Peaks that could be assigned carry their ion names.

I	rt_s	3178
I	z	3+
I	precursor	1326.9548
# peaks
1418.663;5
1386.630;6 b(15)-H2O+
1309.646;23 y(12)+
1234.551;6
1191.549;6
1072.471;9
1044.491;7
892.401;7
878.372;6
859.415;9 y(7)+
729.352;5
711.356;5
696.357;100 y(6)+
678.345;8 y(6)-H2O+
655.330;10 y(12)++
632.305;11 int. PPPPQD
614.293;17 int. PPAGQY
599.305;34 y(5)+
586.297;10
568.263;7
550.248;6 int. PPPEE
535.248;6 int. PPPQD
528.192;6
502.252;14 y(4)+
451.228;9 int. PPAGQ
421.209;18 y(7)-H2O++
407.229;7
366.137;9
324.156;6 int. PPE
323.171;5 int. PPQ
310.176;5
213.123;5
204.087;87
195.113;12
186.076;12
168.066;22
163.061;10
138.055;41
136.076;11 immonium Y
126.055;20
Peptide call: GLGGPPPESAGYYASPPPPPPQDGGYYPPAGQYPPPEEK
Est. probability: 60%

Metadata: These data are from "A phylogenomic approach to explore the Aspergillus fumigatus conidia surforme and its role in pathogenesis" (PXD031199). The sample: material: conidial surface peptides (trypsin shaving); medium: potato dextrose agar. Proteins were cut into peptides with trypsin. Measured on Q Exactive HF.